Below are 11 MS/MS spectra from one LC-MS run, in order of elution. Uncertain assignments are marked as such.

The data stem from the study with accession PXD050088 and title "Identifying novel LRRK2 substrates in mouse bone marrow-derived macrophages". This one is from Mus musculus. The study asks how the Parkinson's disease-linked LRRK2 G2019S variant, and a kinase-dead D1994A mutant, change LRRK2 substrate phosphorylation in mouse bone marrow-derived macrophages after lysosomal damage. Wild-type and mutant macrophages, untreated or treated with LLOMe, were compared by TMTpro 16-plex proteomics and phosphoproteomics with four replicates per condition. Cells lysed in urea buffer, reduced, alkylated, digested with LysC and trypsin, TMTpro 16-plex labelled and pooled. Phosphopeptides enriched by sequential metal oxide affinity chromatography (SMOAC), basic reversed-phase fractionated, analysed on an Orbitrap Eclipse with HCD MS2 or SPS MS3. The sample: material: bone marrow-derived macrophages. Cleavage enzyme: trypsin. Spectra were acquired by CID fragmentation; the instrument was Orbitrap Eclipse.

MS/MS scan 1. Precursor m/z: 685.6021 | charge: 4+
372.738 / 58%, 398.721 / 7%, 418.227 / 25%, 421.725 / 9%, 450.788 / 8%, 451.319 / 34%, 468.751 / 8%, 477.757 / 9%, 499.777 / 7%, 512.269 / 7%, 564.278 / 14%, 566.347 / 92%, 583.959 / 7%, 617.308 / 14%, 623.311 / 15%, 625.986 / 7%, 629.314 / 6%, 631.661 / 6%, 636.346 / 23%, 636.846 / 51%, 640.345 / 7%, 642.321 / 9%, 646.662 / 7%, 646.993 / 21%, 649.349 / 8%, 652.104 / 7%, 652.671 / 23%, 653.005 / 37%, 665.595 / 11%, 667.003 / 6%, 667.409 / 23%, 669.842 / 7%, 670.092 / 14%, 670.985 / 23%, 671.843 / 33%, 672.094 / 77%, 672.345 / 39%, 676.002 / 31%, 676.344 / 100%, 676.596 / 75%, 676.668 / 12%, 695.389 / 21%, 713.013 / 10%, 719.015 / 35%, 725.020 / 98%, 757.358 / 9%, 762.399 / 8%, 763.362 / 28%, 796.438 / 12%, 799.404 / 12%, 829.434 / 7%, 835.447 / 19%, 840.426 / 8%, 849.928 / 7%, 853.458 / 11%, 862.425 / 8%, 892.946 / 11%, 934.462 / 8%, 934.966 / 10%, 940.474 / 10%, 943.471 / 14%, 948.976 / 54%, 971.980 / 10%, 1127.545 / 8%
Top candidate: [+304.2071]-RSRLT[+79.9663]PTTPESSSTGTEDK[+304.2071] via the M+1 peak
How sure: 65%
Other candidates: [+304.2071]-RS[+79.9663]RLTPTTPESSSTGTEDK[+304.2071] via the M+1 peak [30%]
The site of the modification is ambiguous.
Ions assigned for the first candidate:
y4++: 398.721
y5-H2O++: 418.227
b5-H3PO4++: 450.788
y1: 451.319
y6-H2O++: 468.751
y6++: 477.757
b5++: 499.777
y7-H2O++: 512.269
y2: 566.347
b14+++: 629.314
b8-H2O++: 640.345
b8++: 649.349
y3: 695.389
b17+++: 725.020
b10++: 762.399
b18+++: 763.362
y4: 796.438
y5-H2O: 835.447
b12-H2O++: 840.426
y5: 853.458
b13++: 892.946
b14-H2O++: 934.462
b14-H2O++ iso1: 934.966
b14++: 943.471
b15++: 971.980

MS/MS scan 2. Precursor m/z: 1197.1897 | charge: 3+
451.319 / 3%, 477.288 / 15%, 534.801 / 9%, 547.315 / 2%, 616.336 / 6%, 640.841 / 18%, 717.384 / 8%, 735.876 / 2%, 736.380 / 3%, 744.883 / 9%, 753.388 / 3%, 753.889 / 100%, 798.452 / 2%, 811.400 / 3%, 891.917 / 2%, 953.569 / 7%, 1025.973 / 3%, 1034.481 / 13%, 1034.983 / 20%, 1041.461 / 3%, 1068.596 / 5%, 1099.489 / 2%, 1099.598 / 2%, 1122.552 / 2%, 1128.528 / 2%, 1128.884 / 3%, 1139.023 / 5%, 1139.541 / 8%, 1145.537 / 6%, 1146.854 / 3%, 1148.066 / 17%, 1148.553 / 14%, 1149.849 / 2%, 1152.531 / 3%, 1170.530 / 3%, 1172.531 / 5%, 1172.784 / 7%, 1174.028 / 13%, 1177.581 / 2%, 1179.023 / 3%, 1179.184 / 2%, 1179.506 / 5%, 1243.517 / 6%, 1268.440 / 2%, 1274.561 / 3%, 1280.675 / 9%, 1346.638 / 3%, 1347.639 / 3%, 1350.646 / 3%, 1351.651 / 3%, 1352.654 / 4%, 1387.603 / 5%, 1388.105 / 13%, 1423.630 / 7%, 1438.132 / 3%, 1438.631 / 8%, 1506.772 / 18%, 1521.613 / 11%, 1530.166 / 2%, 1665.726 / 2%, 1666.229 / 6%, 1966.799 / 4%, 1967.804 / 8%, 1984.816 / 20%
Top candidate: [+304.2071]-QNS[+79.9663]TPESDYDNTAC[+57.0215]DPEPDDTGSTRK[+304.2071] via the M+1 peak
How sure: 70%
Other candidates: [+304.2071]-QNST[+79.9663]PESDYDNTAC[+57.0215]DPEPDDTGSTRK[+304.2071] via the M+1 peak [20%]
The site of the modification is ambiguous.
Ions assigned for the first candidate:
y1: 451.319
y6++: 477.288
y7++: 534.801
b2: 547.315
b3-H3PO4: 616.336
y9++: 640.841
b4-H3PO4: 717.384
y11-H2O++: 744.883
y11++: 753.889
y12++: 811.400
y6: 953.569
y16-NH3++: 1025.973
y16++: 1034.481
y16++ iso1: 1034.983
b6: 1041.461
y7: 1068.596
b8-H3PO4: 1145.537
b8: 1243.517
y20++: 1274.561
y9: 1280.675
y22++: 1387.603
y22++ iso1: 1388.105
b10-H3PO4: 1423.630
y23++: 1438.132
y23++ iso1: 1438.631
y11: 1506.772
b10: 1521.613
b15-H3PO4: 1984.816

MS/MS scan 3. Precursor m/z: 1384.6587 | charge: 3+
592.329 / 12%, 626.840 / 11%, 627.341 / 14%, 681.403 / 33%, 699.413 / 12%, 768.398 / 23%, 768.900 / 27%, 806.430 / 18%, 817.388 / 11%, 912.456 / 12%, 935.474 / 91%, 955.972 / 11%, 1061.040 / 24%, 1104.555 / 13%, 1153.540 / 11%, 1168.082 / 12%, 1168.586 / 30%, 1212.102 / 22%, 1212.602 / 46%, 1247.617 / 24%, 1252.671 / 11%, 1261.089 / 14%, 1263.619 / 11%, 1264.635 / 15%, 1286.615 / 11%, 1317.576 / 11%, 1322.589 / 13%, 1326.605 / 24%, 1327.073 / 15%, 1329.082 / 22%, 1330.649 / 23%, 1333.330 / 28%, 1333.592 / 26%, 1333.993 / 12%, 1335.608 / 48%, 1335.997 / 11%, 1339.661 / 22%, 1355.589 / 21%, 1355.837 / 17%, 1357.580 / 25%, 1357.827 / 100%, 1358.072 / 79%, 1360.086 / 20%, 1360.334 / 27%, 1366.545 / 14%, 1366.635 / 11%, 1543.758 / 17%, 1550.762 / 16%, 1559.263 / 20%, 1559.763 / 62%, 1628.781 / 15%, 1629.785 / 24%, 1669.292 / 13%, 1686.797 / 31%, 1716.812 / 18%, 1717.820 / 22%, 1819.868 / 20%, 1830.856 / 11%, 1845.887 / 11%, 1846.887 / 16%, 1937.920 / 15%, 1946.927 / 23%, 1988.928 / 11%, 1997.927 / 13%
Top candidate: [+304.2071]-ANSTQEPSQQPASSGASPLSASEGPES[+79.9663]PGSSRPSVAGLR via the M+2 peak
How sure: 60%
Other candidates: [+304.2071]-ANSTQEPSQQPASSGASPLSASEGPESPGSS[+79.9663]RPSVAGLR via the M+2 peak [15%]; [+304.2071]-ANSTQEPSQQPASSGASPLSASEGPESPGS[+79.9663]SRPSVAGLR via the M+2 peak [15%]
The site of the modification is ambiguous.
Ions assigned for the first candidate:
y12++: 592.329
y13-H3PO4++: 626.840
y13-H3PO4++ iso1: 627.341
y7-H2O: 681.403
y7: 699.413
y16-H3PO4++: 768.398
y16-H3PO4++ iso1: 768.900
b5: 806.430
y16++: 817.388
b6: 935.474
y25-H3PO4++: 1168.082
y25-H3PO4++ iso1: 1168.586
b9: 1247.617
y13-H3PO4: 1252.671
b12: 1543.758
y33-H3PO4++: 1559.263
y33-H3PO4++ iso1: 1559.763
b14: 1717.820
b16: 1845.887
b16 iso1: 1846.887

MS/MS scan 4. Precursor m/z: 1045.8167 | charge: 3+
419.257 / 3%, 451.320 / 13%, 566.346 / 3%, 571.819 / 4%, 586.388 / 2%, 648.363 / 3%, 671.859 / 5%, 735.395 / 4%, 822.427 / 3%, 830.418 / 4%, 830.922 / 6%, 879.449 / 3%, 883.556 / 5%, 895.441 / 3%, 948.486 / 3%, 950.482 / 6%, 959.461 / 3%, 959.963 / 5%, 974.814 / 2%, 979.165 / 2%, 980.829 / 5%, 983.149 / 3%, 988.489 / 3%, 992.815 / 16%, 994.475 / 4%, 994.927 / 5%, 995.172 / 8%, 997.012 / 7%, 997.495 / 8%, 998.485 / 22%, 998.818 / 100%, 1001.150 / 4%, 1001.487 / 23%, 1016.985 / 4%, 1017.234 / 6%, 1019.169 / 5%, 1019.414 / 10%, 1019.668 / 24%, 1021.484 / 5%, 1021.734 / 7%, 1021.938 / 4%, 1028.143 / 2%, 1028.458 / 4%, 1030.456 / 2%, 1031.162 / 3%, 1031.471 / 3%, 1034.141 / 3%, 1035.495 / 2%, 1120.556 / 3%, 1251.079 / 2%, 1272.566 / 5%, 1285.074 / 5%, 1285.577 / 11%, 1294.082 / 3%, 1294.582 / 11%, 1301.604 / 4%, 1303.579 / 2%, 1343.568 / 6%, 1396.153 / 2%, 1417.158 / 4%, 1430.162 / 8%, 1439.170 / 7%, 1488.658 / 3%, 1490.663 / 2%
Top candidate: [+304.2071]-NTGASSGATS[+79.9663]EESTEAEFC[+57.0215]RIDK[+304.2071]
How sure: 80%
Other candidates: [+304.2071]-NTGASSGAT[+79.9663]SEESTEAEFC[+57.0215]RIDK[+304.2071] [15%]
The site of the modification is ambiguous.
Ions assigned for the first candidate:
b1: 419.257
y1: 451.320
y2: 566.346
y6++: 571.819
b4: 648.363
y8++: 671.859
b5: 735.395
b6: 822.427
y11++: 830.418
y11++ iso1: 830.922
b7: 879.449
b8: 950.482
y13++: 959.461
y13++ iso1: 959.963
b10-H3PO4: 1120.556
b22-H3PO4++: 1294.082

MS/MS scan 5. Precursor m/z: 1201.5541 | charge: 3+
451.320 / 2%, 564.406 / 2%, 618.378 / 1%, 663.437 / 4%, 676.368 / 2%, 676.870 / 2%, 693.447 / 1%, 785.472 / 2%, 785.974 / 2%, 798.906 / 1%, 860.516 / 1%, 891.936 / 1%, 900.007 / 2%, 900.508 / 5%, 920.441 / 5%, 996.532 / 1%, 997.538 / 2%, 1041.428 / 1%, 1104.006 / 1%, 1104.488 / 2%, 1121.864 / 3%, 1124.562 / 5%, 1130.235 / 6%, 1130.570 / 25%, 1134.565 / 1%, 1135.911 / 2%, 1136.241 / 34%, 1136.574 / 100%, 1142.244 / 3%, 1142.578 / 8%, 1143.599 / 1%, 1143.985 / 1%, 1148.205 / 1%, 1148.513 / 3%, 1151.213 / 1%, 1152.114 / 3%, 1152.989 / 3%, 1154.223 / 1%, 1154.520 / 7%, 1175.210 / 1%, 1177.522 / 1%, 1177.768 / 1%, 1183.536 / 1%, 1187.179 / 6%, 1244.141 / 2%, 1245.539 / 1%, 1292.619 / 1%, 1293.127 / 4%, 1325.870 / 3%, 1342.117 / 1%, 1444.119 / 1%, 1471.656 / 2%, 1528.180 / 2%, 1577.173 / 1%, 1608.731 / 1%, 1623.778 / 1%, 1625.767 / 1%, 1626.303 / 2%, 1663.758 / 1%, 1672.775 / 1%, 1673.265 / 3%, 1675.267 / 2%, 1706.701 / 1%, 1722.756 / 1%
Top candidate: [+304.2071]-QNGSNDS[+79.9663]DRYS[+79.9663]DNDEDSK[+304.2071]IELK[+304.2071] via the M+1 peak
How sure: 55%
Other candidates: [+304.2071]-QNGSNDS[+79.9663]DRY[+79.9663]SDNDEDSK[+304.2071]IELK[+304.2071] via the M+1 peak [20%]; [+304.2071]-QNGSNDSDRY[+79.9663]S[+79.9663]DNDEDSK[+304.2071]IELK[+304.2071] via the M+1 peak [10%]
The site of the modification is ambiguous.
Ions assigned for the first candidate:
y1: 451.320
y2: 564.406
y6++: 663.437
y3: 693.447
y8++: 785.472
y8++ iso1: 785.974
y10++: 900.007
y10++ iso1: 900.508
b6: 920.441
b8-H3PO4: 1104.488
y16-H3PO4++: 1292.619
y16-H3PO4++ iso1: 1293.127
y6: 1325.870
y20++: 1528.180

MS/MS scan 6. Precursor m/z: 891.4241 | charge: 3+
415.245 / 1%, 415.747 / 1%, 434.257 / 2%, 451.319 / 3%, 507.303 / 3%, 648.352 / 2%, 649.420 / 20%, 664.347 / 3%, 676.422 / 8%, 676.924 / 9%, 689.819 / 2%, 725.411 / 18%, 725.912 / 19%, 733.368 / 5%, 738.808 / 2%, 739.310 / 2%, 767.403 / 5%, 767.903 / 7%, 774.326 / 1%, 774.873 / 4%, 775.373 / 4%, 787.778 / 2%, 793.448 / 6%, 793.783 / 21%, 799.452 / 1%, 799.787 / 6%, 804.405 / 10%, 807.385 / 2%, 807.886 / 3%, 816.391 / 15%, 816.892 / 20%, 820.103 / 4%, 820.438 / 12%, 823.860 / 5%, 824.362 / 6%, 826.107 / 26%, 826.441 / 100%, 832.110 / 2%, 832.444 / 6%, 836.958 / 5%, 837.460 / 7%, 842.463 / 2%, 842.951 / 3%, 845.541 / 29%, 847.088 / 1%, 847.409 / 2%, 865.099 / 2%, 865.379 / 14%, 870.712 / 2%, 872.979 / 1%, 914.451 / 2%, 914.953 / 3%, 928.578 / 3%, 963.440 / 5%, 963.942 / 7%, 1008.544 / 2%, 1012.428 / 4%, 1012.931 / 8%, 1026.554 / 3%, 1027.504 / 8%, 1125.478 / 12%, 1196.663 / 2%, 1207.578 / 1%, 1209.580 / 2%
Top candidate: [+304.2071]-ETES[+79.9663]APGS[+79.9663]PRAVT[+79.9663]PVPTK[+304.2071]
How sure: 95%
Other candidates: none in contention
Molecular formula: C94[13C]14H183N24[15N]4O43P3
Precursor error: -2.0 ppm
Ions assigned:
b1: 434.257
y1: 451.319
y3: 649.420
b3: 664.347
y10-H3PO4++: 676.422
y10-H3PO4++ iso1: 676.924
b10-H3PO4++: 689.819
y10++: 725.411
y10++ iso1: 725.912
b4-H3PO4: 733.368
b10++: 738.808
b10++ iso1: 739.310
b11++: 774.326
b12-H3PO4++: 774.873
b12-H3PO4++ iso1: 775.373
b5-H3PO4: 804.405
b12++: 823.860
b12++ iso1: 824.362
y13-H3PO4++: 836.958
y13-H3PO4++ iso1: 837.460
y5: 845.541
b13-H3PO4++: 865.379
y6-H3PO4: 928.578
b15-H3PO4++: 963.440
b15-H3PO4++ iso1: 963.942
y6-H2O: 1008.544
b15++: 1012.428
b15++ iso1: 1012.931
y6: 1026.554
b8-H3PO4: 1125.478
y8: 1196.663

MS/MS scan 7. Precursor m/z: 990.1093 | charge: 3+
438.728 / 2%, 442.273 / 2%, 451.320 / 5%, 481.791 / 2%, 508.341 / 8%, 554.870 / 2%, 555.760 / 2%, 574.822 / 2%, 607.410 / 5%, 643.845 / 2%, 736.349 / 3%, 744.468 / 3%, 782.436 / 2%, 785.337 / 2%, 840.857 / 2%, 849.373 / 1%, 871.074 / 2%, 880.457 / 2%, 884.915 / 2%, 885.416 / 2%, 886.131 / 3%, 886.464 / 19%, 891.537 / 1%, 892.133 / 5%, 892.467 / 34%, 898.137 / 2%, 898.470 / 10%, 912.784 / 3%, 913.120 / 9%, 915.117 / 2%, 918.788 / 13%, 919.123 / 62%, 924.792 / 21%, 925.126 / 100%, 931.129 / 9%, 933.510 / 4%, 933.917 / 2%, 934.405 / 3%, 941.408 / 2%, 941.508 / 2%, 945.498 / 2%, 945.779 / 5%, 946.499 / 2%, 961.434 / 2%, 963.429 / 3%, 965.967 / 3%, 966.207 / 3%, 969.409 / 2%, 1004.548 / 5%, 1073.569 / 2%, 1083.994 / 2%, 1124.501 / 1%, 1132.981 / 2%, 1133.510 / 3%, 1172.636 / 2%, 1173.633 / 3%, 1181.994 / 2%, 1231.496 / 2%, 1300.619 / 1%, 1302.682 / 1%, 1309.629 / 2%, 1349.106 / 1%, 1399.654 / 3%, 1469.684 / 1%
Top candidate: [+304.2071]-HTFSGVAS[+79.9663]VES[+79.9663]S[+79.9663]SGEAFHVGK[+304.2071]
How sure: 35%
Other candidates: [+304.2071]-HTFSGVAS[+79.9663]VES[+79.9663]SS[+79.9663]GEAFHVGK[+304.2071] [30%]; [+304.2071]-HTFSGVAS[+79.9663]VESS[+79.9663]S[+79.9663]GEAFHVGK[+304.2071] [25%]
The site of the modification is ambiguous.
Ions assigned for the first candidate:
b1: 442.273
y1: 451.320
y6++: 481.791
y2: 508.341
y8++: 574.822
y3: 607.410
y11-H3PO4++: 736.349
y4: 744.468
y11++: 785.337
y12-H2O++: 840.857
y5: 891.537
b6: 933.510
b7: 1004.548
b8-H3PO4: 1073.569
b9-H3PO4: 1172.636
b9-H3PO4 iso1: 1173.633
b10: 1399.654

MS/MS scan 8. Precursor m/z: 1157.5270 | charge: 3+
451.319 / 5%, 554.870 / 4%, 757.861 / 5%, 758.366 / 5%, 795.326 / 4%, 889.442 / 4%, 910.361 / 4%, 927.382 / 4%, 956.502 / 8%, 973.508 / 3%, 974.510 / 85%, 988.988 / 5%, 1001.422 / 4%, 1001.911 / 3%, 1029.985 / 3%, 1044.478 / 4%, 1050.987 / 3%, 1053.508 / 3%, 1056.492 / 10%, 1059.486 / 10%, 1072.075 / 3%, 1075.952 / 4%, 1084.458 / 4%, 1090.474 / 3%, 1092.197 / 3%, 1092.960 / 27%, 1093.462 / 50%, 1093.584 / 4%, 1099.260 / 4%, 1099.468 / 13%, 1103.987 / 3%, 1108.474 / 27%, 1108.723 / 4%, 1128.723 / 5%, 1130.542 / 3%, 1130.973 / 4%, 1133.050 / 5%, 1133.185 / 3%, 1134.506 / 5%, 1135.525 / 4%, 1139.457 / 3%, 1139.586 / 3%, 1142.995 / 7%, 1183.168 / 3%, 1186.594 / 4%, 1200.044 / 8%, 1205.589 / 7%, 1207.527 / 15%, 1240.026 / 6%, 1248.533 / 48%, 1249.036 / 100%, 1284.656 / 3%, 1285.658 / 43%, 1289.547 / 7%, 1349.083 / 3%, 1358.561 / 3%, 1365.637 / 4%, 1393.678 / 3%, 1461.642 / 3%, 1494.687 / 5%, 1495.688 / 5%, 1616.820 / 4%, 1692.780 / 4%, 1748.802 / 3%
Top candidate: [+304.2071]-DEPQTVPDVPSFGDS[+79.9663]PPLSPIDM[+15.9949]DTQER via the M+1 peak
How sure: 85%
Other candidates: none in contention
Molecular formula: C139[13C]7H227N34[15N]2O57PS
Ions assigned:
y13++: 757.861
y13++ iso1: 758.366
y6: 795.326
y7: 910.361
y16++: 927.382
b6-H2O: 956.502
b6: 974.510
y9-CH4SO: 1056.492
y19-NH3++: 1084.458
y19++: 1092.960
y19++ iso1: 1093.462
b8: 1186.594
y10: 1207.527
y22-NH3++: 1240.026
y22++: 1248.533
y22++ iso1: 1249.036
b9: 1285.658
y23-NH3++: 1289.547
b12: 1616.820

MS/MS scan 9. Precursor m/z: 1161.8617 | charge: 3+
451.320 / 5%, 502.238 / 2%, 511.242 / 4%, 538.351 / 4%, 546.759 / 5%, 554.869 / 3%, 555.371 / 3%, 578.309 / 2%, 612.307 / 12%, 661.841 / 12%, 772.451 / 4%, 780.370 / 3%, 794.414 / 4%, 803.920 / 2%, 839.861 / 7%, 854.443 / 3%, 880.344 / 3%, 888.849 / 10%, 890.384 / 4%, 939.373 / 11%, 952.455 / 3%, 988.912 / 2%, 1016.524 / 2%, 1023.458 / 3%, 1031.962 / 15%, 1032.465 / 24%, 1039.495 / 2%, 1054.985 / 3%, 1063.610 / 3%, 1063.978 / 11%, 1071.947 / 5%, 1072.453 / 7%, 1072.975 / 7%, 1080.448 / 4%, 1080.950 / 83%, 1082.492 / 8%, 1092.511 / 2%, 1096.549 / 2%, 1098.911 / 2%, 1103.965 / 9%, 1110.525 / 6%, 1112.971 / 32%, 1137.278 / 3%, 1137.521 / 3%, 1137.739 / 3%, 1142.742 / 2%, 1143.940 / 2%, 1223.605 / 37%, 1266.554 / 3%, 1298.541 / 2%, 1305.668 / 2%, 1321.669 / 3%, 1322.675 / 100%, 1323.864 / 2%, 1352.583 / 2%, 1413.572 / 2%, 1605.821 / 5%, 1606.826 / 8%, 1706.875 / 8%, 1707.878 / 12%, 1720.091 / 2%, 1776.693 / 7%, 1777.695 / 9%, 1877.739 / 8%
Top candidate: [+304.2071]-DSASDTASAIVPSVTPS[+79.9663]VDS[+79.9663]DDESFSK[+304.2071] via the M+1 peak
How sure: 98%
Other candidates: none in contention
Molecular formula: C128[13C]14H228N30[15N]4O62P2
Ions assigned:
y1: 451.320
y2: 538.351
b3: 578.309
y4: 772.451
b5: 780.370
y12-H3PO4++: 839.861
y12-NH3++: 880.344
y12++: 888.849
y13-H3PO4++: 890.384
y13++: 939.373
b7: 952.455
y14++: 988.912
y6: 1016.524
y16-H3PO4++: 1031.962
y16-H3PO4++ iso1: 1032.465
y16-H2O++: 1071.947
y16-H2O++ iso1: 1072.453
y16++: 1080.950
b9-H2O: 1092.511
b9: 1110.525
b10: 1223.605
y8: 1298.541
b11: 1322.675
y9: 1413.572
b14: 1605.821
b14 iso1: 1606.826
b15: 1706.875
b15 iso1: 1707.878
y12: 1776.693
y12 iso1: 1777.695
y13: 1877.739

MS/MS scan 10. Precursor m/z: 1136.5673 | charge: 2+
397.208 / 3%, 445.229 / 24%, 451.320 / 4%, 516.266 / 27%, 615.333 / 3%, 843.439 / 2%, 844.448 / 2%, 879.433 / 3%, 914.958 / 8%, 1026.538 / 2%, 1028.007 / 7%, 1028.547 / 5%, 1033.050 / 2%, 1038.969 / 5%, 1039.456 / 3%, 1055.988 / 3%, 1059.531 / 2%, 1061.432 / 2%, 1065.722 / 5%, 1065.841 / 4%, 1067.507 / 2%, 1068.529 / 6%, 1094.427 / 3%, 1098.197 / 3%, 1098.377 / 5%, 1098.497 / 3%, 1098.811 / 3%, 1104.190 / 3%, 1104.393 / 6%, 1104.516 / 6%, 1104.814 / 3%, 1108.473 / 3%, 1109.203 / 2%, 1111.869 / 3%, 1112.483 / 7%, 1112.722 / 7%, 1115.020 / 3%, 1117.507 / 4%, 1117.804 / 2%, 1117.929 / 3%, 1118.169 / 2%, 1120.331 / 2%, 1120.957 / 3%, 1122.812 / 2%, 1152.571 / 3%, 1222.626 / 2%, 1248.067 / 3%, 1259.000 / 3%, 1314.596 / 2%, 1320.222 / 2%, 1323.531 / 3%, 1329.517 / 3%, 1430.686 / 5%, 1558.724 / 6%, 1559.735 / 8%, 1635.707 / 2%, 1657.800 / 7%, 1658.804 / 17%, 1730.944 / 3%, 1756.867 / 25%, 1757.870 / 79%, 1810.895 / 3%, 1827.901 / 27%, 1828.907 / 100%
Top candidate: [+304.2071]-LAS[+79.9663]PSGSTSSGLEVVAPEVT
How sure: 40%
Other candidates: [+304.2071]-LASPSGS[+79.9663]TSSGLEVVAPEVT [15%]; [+304.2071]-LASPS[+79.9663]GSTSSGLEVVAPEVT [10%]; [+304.2071]-LASPSGST[+79.9663]SSGLEVVAPEVT [5%]
The site of the modification is ambiguous.
Ions assigned for the first candidate:
int. VAPE: 397.208
y4: 445.229
y5: 516.266
y6: 615.333
y8: 843.439
y8 iso1: 844.448
b6-H2O: 879.433
b8-H2O: 1067.507
b13: 1558.724
b13 iso1: 1559.735
b14: 1657.800
b15: 1756.867
b16: 1827.901

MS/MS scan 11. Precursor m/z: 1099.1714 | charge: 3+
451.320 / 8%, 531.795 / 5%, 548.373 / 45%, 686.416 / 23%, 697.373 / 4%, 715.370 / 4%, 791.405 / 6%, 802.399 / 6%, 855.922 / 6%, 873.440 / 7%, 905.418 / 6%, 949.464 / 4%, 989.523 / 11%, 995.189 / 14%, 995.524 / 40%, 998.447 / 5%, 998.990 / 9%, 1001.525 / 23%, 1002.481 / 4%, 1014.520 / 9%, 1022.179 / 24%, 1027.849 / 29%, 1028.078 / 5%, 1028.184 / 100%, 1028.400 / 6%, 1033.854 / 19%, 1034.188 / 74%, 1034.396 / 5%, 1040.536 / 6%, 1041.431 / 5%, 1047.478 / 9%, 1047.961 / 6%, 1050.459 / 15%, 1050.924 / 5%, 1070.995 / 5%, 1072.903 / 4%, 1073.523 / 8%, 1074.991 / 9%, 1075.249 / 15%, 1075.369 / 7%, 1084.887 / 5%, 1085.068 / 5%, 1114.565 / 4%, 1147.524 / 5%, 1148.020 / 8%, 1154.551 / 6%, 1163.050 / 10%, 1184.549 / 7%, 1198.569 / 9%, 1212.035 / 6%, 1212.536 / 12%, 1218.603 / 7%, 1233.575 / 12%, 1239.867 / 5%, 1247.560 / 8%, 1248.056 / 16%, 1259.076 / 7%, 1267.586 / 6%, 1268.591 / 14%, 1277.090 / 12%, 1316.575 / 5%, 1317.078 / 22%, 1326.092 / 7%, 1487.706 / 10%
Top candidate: [+304.2071]-SS[+79.9663]K[+304.2071]AS[+79.9663]LGS[+79.9663]LEGEVEAEASS[+79.9663]PK[+304.2071]
How sure: 60%
Other candidates: [+304.2071]-S[+79.9663]SK[+304.2071]AS[+79.9663]LGS[+79.9663]LEGEVEAEASS[+79.9663]PK[+304.2071] [25%]; [+304.2071]-S[+79.9663]S[+79.9663]K[+304.2071]AS[+79.9663]LGSLEGEVEAEASS[+79.9663]PK[+304.2071] [5%]
The site of the modification is ambiguous.
Ions assigned for the first candidate:
y1: 451.320
b4++: 531.795
y2: 548.373
y3: 715.370
b9-H3PO4++: 791.405
y4: 802.399
b10-H3PO4++: 855.922
y5: 873.440
y6: 1002.481
b13++: 1047.478
y7: 1073.523
b15++: 1147.524
b15++ iso1: 1148.020
b16-H3PO4++: 1163.050
y8-H2O: 1184.549
b17-H3PO4++: 1198.569
b16++: 1212.035
b16++ iso1: 1212.536
b17++: 1247.560
b17++ iso1: 1248.056
y11: 1487.706